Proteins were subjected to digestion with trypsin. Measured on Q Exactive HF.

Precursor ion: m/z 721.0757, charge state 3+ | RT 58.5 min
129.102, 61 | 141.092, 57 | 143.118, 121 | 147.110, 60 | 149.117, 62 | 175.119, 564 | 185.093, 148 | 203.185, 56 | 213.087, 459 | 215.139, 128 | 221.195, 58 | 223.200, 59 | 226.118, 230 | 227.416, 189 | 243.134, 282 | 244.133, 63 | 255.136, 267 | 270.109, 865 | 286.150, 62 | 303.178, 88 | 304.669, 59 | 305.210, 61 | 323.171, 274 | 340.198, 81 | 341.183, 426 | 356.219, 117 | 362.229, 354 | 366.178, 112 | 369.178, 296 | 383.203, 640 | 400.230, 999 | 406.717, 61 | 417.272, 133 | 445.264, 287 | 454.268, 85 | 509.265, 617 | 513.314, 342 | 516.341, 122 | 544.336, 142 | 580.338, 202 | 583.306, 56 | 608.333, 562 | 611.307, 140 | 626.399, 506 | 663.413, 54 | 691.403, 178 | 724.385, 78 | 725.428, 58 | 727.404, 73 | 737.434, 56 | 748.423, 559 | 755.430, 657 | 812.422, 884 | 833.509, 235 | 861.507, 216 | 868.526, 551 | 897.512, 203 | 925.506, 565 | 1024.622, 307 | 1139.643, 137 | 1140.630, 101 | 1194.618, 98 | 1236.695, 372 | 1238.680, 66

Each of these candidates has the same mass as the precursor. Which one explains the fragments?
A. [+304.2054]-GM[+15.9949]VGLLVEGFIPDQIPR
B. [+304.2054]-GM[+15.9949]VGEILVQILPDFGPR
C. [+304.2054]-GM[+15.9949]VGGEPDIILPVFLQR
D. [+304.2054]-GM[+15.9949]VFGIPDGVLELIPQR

D

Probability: 0.90
Identified fragments:
175.119	y1
303.178	y2
400.230	y3
513.314	y4
626.399	y5
755.430	y6
868.526	y7
1024.622	y9
1139.643	y10
1236.695	y11
362.229	b1
509.265	b2
608.333	b3
812.422	b5
925.506	b6
1194.618	b9
286.150	y2-17
383.203	y3-17
737.434	y6-18
544.336	b3-64
580.338	a3
897.512	a6
185.093	PD-28 internal
213.087	PD internal
215.139	LE-28 internal
226.118	PQ internal
243.134	LE internal
270.109	PDG internal
356.219	LEL internal
369.178	PDGV internal
611.307	PDGVLE internal